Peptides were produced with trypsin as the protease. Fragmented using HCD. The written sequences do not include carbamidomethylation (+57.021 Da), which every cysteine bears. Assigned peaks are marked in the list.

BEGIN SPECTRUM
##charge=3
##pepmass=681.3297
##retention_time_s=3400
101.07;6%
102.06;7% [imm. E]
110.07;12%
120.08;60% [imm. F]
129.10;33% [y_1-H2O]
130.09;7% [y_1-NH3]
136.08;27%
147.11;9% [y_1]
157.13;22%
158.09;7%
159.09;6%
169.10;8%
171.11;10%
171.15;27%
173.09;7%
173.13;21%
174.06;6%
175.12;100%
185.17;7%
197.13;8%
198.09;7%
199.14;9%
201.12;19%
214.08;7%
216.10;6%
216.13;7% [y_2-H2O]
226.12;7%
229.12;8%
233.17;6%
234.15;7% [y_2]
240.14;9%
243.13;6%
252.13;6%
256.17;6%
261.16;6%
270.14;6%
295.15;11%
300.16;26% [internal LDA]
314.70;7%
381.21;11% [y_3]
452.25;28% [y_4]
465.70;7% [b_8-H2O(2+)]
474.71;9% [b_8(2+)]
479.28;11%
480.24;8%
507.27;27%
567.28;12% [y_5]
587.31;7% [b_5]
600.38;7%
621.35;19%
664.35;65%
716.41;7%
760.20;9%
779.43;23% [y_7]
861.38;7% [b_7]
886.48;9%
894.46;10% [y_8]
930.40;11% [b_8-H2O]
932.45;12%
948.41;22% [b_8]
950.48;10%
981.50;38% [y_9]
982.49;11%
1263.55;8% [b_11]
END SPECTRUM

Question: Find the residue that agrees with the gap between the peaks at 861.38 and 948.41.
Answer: Observed 87.03, residue mass 87.03, matched to serine (S).

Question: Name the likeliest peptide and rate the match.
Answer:
#1 KLSEECNSLSDVLDAFSK [0.99]

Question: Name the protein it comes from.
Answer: FAST kinase domain-containing protein 2, mitochondrial (FASTKD2, Q9NYY8, Homo sapiens), residues 158 to 175.

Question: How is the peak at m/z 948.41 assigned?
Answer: The peak at m/z 948.41 is b_8: the first 8 residues (KLSEECNS), charge 1+.